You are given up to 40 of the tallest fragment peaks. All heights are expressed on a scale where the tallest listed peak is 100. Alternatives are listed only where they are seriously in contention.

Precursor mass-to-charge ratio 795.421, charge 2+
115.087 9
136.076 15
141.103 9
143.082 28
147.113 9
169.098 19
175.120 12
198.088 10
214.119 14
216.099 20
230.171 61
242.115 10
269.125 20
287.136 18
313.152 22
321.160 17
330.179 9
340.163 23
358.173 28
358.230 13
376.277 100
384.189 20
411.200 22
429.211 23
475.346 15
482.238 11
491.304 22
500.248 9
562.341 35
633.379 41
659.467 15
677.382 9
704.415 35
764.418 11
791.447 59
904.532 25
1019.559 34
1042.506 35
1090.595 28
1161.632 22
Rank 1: AAASGAAADLSAAADK(tmt) [near certain, 99%]
Modified residues: a TMT 6/10/11-plex tag on K16 | Calculated mass: 1588.8260 Da | Cleavages seen: 13 of 15 | Taxon: Cupriavidus necator | Order not fixed by the main ion series: S4-G5
Fragment assignments: [(376.277, "y1"), (230.171, "intact tag"), (791.447, "y6"), (633.379, "y4"), (562.341, "y3"), (704.415, "y5"), (1019.559, "y8"), (1090.595, "y9"), (143.082, "b2"), (358.173, "b5"), (904.532, "y7"), (429.211, "b6"), (340.163, "b5-H2O"), (411.200, "b6-H2O"), (491.304, "y2"), (1161.632, "y10"), (216.099, "ASG internal"), (287.136, "AASG internal"), (214.119, "b3"), (482.238, "b7-H2O"), (198.088, "ASG-H2O internal"), (500.248, "b7"), (115.087, "a2"), (330.179, "a5")]

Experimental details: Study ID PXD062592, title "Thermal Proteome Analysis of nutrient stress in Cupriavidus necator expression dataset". Sample species: Cupriavidus necator H16. Conditions of this sample: strain: H16; material: cells. The protease used was trypsin. Recorded on Q Exactive. Peaks come from MaxQuant's processed lists, in which most multiply charged fragments are given as 1+.